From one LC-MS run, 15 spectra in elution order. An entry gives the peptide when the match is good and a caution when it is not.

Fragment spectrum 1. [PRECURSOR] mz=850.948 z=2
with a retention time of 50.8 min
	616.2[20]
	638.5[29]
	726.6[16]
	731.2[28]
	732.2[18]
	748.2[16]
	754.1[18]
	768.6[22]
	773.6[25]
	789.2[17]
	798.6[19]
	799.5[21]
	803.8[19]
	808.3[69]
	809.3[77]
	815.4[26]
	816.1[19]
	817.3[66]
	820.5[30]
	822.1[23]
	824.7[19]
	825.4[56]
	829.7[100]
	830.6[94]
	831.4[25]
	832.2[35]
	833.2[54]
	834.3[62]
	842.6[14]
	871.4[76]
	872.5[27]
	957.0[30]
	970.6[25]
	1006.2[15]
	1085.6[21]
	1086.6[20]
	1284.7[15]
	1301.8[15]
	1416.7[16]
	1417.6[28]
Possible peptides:
1. (cam)-VKDTDDVPMILVGNK - 35%
2. anything else - 65%
Fragment matches: 616.2 b5, 731.2 b6, 871.4 y8, 872.5 y8 M+1, 970.6 y9, 1085.6 y10, 1284.7 b11, 1301.8 y12, 1416.7 y13

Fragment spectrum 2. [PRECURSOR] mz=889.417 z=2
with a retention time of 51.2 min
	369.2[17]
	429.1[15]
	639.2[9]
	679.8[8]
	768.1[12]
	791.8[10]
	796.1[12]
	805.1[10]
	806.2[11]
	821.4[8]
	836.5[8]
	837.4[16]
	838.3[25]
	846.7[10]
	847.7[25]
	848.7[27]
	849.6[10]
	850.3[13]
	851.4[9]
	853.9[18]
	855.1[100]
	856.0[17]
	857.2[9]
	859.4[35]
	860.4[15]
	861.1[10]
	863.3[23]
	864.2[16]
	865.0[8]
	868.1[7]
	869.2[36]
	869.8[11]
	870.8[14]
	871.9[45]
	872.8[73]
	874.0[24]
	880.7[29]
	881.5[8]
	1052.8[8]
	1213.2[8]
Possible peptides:
1. (cam)-LHTDDELNWLDHGR - 15%
2. LH(cam)TDDELNWLDHGR - 10%
3. anything else - 75%
Positional isomers that this scan does not fully resolve.
Fragment matches, taking the likeliest candidate: 369.2 y3, 639.2 b5, 768.1 b6, 863.3 b7-H2O, 864.2 b7-H2O M+1, 880.7 p-H2O++, 881.5 b7

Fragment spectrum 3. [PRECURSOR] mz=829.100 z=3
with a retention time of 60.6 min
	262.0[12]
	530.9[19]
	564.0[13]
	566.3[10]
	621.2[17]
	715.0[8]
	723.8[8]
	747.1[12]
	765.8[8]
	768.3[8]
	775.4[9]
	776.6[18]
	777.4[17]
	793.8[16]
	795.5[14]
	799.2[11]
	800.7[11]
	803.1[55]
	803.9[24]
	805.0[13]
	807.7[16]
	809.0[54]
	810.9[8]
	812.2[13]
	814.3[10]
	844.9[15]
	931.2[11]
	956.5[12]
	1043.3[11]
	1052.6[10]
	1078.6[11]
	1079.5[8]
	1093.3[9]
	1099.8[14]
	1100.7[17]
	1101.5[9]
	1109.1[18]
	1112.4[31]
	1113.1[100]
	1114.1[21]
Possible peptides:
1. (cam)-LVIIEGDLERTEERAELAESR - 25%
2. anything else - 75%
Fragment matches: 262.0 y2, 530.9 y9++, 564.0 y14+++, 621.2 y16+++, 715.0 y12-H2O++, 723.8 y12++, 775.4 y7, 844.9 y14++, 931.2 y16++, 956.5 b16++, 1099.8 y19-H2O++, 1112.4 b19++

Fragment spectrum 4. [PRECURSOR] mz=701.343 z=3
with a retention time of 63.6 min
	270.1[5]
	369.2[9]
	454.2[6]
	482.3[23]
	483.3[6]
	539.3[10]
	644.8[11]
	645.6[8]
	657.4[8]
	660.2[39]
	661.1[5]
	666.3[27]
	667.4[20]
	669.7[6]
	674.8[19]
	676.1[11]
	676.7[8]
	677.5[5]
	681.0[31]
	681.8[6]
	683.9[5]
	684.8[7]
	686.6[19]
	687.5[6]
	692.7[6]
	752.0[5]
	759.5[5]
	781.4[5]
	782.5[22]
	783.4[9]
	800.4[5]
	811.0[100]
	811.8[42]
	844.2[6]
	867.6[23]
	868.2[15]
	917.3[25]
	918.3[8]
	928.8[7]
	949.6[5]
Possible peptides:
1. GLVVLGFPC(cam)NQFGHQEN(deam)GK - 65%
2. GLVVLGFPC(cam)N(deam)QFGHQENGK - 10%
3. GLVVLGFPC(cam)NQFGHQ(deam)ENGK - 5%
4. GLVVLGFPC(cam)NQ(deam)FGHQENGK - 5%
5. anything else - 15%
Positional isomers that this scan does not fully resolve.
Fragment matches, taking the likeliest candidate: 270.1 b3, 369.2 b4, 482.3 b5, 483.3 b5 M+1, 539.3 b6, 644.8 y17+++, 660.2 y11++, 686.6 b13-H2O++ or b7, 782.5 y13++, 811.0 y14++, 867.6 y15++, 917.3 y8, 918.3 y8 M+1

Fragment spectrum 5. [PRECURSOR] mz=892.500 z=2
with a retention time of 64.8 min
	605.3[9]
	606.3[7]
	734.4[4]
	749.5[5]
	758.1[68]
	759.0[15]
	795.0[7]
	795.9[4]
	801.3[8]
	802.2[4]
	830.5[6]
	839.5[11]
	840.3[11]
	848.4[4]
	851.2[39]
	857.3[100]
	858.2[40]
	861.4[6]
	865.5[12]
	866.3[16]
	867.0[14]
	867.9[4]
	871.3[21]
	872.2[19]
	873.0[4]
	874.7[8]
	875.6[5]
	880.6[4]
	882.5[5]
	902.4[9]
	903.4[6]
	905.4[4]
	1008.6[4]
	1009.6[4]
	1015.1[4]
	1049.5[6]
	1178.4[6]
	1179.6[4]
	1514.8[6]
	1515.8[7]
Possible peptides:
1. (cam)-LVPLVQATFPENAVTK - 40%
2. anything else - 60%
Fragment matches: 758.1 y14++, 861.4 b8-H2O, 905.4 y8, 1008.6 b9-H2O, 1514.8 y14

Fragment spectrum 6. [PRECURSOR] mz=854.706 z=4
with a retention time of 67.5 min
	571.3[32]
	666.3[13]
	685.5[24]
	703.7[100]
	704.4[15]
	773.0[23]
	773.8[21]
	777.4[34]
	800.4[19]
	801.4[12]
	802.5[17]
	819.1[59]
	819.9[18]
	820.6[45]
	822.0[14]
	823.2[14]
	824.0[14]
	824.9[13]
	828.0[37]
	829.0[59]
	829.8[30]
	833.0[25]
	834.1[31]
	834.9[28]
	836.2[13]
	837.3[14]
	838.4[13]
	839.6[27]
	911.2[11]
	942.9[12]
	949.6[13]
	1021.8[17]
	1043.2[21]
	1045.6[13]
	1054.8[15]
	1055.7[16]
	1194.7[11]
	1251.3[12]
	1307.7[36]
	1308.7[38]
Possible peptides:
1. NVREATESFASDPILYRPVAVALDTKGPEIR as its M+1 isotope - 30%
2. N(deam)VREATESFASDPILYRPVAVALDTKGPEIR - 25%
3. anything else - 45%
The 1 Da shift has two readings: isotope or deamidation.
Fragment matches, taking the likeliest candidate: 571.3 y5, 703.7 y19+++, 773.0 b21+++, 800.4 y7 or b7, 802.5 y15-H2O++, 834.1 b23+++, 949.6 y17++, 1054.8 y19++, 1308.7 y24++ or b24++

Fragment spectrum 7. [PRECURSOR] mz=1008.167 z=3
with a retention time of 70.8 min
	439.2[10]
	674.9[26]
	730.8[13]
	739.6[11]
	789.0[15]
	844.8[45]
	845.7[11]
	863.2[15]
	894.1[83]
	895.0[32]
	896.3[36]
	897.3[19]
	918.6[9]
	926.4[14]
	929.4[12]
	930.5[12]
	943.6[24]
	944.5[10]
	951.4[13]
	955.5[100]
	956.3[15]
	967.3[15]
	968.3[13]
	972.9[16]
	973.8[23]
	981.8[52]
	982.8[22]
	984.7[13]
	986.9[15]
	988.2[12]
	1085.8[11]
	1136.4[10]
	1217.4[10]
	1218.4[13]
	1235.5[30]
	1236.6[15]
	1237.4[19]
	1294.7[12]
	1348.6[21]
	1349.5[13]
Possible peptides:
1. YASIC(cam)QQ(deam)NGIVPIVEPEILPDGDHDLK as its M+1 isotope - 40%
2. YASIC(cam)Q(deam)QNGIVPIVEPEILPDGDHDLK as its M+1 isotope - 40%
3. anything else - 20%
Fragment matches, taking the likeliest candidate: 674.9 y12++, 739.6 y13++, 789.0 y14++, 863.2 y23+++, 894.1 y16++, 896.3 y8, 897.3 y8 M+1, 943.6 y17++, 1085.8 y20++, 1136.4 b10, 1218.4 b11-NH3, 1235.5 b11, 1236.6 b11 M+1, 1348.6 y12, 1349.5 y12 M+1

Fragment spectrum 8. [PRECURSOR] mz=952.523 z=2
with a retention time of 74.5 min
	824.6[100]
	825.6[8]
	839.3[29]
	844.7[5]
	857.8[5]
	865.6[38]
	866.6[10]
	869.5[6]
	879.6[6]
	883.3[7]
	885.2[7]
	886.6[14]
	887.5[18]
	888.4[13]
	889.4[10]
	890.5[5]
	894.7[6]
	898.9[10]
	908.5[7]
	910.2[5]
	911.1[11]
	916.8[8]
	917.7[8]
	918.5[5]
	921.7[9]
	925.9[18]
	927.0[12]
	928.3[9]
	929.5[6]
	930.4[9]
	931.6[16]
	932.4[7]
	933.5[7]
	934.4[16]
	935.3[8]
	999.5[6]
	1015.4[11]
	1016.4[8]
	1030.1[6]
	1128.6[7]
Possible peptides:
1. GIQDVYVLSEQ(deam)QGLLLK - 10%
2. GIQ(deam)DVYVLSEQQGLLLK - 10%
3. GIQDVYVLSEQQ(deam)GLLLK - 10%
4. anything else - 70%
Positional isomers that this scan does not fully resolve.
Fragment matches, taking the likeliest candidate: none made

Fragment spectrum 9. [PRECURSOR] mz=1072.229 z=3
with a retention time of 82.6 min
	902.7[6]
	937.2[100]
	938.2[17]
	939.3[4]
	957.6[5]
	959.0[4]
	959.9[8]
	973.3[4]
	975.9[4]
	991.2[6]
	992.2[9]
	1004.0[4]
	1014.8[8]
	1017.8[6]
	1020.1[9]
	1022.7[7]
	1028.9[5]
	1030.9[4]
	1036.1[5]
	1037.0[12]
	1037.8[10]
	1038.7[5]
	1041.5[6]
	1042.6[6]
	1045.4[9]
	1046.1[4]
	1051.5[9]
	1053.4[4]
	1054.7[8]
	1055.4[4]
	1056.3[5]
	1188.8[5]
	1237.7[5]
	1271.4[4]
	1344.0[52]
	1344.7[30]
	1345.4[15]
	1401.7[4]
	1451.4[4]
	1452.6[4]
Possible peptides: unknown

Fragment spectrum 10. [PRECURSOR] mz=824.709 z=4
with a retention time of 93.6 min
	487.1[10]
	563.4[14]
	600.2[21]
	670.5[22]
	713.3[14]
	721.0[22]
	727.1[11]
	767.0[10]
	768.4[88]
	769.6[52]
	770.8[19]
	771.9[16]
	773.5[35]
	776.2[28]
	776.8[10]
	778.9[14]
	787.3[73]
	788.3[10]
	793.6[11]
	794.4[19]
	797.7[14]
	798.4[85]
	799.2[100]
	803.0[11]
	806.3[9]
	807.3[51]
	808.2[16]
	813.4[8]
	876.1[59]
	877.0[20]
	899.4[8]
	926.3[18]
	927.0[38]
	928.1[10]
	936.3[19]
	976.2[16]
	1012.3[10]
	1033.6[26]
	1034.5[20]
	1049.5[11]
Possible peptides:
1. SENVQDLLLLDVTPLSLGIETAGGVM(cam)TVLIK - 25%
2. SENVQDLLLLDVTPLSLGIE(cam)TAGGVMTVLIK - 10%
3. anything else - 65%
Positional isomers that this scan does not fully resolve.
Fragment matches, taking the likeliest candidate: 768.4 b7-H2O, 899.4 b8, 926.3 b17++

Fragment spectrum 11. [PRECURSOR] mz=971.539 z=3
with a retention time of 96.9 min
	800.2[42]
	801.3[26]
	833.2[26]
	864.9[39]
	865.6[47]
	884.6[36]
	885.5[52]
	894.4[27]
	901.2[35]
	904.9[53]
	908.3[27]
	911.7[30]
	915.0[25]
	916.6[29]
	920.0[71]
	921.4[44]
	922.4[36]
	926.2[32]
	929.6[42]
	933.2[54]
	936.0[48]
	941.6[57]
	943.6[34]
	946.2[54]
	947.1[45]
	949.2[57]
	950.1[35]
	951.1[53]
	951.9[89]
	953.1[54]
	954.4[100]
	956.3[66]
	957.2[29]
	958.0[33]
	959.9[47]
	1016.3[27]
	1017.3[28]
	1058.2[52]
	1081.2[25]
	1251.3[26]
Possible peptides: no peptide assigned

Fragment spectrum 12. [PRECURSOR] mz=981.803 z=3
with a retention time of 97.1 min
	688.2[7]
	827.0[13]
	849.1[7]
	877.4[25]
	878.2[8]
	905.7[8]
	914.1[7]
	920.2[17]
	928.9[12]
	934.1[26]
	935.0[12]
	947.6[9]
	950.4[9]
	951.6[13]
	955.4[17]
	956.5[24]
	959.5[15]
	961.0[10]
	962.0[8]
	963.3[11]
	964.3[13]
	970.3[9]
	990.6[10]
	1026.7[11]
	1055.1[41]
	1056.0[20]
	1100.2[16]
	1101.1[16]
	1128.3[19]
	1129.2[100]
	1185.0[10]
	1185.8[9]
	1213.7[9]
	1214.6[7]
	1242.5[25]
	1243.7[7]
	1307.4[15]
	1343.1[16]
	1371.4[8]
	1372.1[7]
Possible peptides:
1. SDEENLFEIITADEVH(cam)YYLQAATSK - 25%
2. SDEENLFEIITAD(cam)EVHYYLQAATSK - 10%
3. SDEENLFEIITADE(cam)VHYYLQAATSK - 5%
4. anything else - 60%
Positional isomers that this scan does not fully resolve.
Fragment matches, taking the likeliest candidate: 688.2 b6, 827.0 y14++, 877.4 y15++, 934.1 y16++, 950.4 b16++, 964.3 b8, 990.6 y17++, 1055.1 y18++, 1185.0 y20++, 1242.5 y21++, 1371.4 y23++

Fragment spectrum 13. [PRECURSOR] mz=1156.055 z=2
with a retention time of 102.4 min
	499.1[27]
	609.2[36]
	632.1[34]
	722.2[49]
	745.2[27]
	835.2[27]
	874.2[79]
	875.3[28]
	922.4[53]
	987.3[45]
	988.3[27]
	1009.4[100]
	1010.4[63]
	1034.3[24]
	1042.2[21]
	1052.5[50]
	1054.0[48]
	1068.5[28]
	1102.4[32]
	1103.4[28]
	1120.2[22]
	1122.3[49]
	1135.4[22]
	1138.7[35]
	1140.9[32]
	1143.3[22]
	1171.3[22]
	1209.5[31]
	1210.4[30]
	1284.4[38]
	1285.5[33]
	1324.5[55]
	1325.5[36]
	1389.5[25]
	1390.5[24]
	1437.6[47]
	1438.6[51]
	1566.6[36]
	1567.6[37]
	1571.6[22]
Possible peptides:
1. (cam)-VC(cam)SIDLEIDSLSSLLDDMTK - 60%
2. VC(cam)SID(cam)LEIDSLSSLLDDMTK - 5%
3. anything else - 35%
Positional isomers that this scan does not fully resolve.
Fragment matches, taking the likeliest candidate: 499.1 b4-H2O, 609.2 y5, 632.1 b5, 722.2 y6, 745.2 b6, 835.2 y7, 874.2 b7, 875.3 b7 M+1, 922.4 y8, 987.3 b8, 988.3 b8 M+1, 1009.4 y9, 1010.4 y9 M+1, 1102.4 b9, 1122.3 y10, 1171.3 b10-H2O, 1209.5 y11, 1324.5 y12, 1325.5 y12 M+1, 1389.5 b12, 1390.5 b12 M+1, 1437.6 y13, 1438.6 y13 M+1, 1566.6 y14, 1567.6 y14 M+1, 1571.6 b14-H2O

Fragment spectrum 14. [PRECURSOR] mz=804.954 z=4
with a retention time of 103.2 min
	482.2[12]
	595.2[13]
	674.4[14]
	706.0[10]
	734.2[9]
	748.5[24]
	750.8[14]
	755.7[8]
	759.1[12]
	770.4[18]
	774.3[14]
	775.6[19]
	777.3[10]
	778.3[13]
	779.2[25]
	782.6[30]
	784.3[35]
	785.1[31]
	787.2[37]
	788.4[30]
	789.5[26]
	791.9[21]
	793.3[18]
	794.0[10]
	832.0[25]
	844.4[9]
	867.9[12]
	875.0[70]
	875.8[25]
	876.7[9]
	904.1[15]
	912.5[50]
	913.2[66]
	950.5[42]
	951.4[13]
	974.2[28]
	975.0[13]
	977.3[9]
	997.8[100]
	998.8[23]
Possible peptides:
1. LLAALLEDEGGN(deam)GRPLLQAAKGLAGAVSELLR - 65%
2. anything else - 35%
Fragment matches: 482.2 b5, 595.2 b6, 674.4 y20+++, 770.4 y7-NH3, 787.2 y7, 844.4 y8, 875.0 y26+++, 904.1 y18++, 912.5 y27+++, 950.5 y28+++ or b9-H2O, 997.8 y30+++

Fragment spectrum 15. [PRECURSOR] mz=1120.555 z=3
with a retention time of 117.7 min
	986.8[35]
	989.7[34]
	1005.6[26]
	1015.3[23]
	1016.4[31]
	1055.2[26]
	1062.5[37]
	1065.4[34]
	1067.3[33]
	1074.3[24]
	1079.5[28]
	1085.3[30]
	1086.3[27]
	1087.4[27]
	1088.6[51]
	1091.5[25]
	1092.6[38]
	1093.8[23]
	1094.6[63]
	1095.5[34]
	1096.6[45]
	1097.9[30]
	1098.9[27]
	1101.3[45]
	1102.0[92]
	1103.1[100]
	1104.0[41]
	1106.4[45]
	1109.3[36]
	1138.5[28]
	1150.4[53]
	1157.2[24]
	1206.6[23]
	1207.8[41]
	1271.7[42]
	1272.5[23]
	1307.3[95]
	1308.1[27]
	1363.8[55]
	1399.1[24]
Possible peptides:
1. TAFDEAIAELDTLSEESYKDSTLIM(cam)QLLR - 10%
2. TAFDEAIAELDTLSEESYKD(cam)STLIMQLLR - 5%
3. TAFDEAIAELDTLSE(cam)ESYKDSTLIMQLLR - 5%
4. TAFDEAIAELDTLSEE(cam)SYKDSTLIMQLLR - 5%
5. anything else - 75%
Positional isomers that this scan does not fully resolve.
Fragment matches, taking the likeliest candidate: 1092.6 y18++, 1150.4 y19++, 1206.6 y20++, 1399.1 y24++

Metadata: Proteolysis: trypsin. The spectra were recorded with CID fragmentation. Fragment m/z values are accurate only to about 0.5.